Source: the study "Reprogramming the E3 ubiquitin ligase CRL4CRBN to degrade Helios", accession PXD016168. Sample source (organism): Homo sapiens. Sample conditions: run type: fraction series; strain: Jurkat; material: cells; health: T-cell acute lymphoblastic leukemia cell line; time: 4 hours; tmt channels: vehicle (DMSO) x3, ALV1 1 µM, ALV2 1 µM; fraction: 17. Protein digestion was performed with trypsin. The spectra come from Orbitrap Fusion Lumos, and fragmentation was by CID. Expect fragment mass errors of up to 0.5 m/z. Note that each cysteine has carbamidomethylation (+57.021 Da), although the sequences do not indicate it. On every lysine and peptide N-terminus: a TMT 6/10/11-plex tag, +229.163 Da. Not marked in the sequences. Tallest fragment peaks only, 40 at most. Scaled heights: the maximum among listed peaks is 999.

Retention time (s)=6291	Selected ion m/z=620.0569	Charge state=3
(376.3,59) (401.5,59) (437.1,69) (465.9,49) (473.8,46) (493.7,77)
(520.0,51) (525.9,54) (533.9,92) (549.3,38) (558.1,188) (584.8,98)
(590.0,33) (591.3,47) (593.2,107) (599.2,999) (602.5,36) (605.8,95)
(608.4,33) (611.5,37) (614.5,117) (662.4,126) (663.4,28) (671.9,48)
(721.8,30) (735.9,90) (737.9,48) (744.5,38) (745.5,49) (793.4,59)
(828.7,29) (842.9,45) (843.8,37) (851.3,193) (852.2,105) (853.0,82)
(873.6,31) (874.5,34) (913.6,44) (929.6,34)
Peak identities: 558.1 = b6++ | 605.8 = b7-H2O++ or b7-NH3++ | 662.4 = b8-H2O++ | 735.9 = b9++ | 744.5 = y6 | 873.6 = y7
Rank 1: KLTALEINQITR (0.99)
PTMs: only the fixed ones; Molecular formula: C77[13C]8H150N20[15N]2O23; Error: +1.9 ppm; Backbone bonds with an ion: 3 of 11; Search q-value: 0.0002; Protein: WD repeat-containing protein 35 (WDR35, Q9P2L0); Organism: Homo sapiens; Observed mass: 1857.149 Da; Stretches of unproven order: K1-L5, I7-Q9, I10-R12